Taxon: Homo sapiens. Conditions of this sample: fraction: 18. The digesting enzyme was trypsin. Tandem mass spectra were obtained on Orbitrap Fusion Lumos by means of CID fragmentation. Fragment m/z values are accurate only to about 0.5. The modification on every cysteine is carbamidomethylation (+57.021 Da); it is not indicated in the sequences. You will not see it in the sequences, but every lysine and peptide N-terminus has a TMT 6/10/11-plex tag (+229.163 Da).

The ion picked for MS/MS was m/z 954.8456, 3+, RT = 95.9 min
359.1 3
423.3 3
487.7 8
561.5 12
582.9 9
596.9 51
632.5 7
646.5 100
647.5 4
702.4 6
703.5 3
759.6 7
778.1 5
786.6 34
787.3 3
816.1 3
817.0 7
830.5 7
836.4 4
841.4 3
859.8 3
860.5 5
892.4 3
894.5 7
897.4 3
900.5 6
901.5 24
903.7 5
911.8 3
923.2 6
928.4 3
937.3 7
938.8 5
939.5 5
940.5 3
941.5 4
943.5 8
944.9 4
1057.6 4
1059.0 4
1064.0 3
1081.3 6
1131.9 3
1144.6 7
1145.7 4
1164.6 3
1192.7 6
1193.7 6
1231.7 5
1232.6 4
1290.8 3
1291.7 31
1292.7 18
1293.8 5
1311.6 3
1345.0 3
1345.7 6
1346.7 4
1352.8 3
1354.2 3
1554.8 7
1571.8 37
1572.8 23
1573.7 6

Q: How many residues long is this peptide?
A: It contains 21 residues.

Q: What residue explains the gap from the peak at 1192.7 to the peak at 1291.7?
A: Spacing 99.0 -> valine (V), residue mass 99.1.

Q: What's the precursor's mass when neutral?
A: Result 2861.515 Da; calc: (m/z − 1.00728) × 3.

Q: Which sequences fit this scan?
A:
  EKEEFAVPENSSVQQTLELAR (confidence 99%)

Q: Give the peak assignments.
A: 702.4 (y6); 830.5 (y7); 1057.6 (y9); 1144.6 (y10); 1231.7 (y11); 1345.7 (y12); 1571.8 (y14); 786.6 (y14²⁺); 423.3 (b3²⁺); 561.5 (b5²⁺); 1192.7 (b6); 596.9 (b6²⁺); 1291.7 (b7); 646.5 (b7²⁺); 903.7 (b12²⁺); 1081.3 (b15²⁺); 941.5 (y8-NH3); 1164.6 (a6); 703.5 (y6+i); 1145.7 (y10+i); 1193.7 (b6+i); 1232.6 (y11+i); 1292.7 (b7+i); 1346.7 (y12+i); 1572.8 (y14+i)

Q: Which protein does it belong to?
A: Isoform 3 of Ubiquilin-1 (UBQLN1, Q9UMX0-3), residues 46 to 66.

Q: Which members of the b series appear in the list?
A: b3, b5, b6, b7, b12 and b15.

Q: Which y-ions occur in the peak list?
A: y6, y7, y9, y10, y11, y12 and y14.

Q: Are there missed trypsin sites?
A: 1 found, after K2.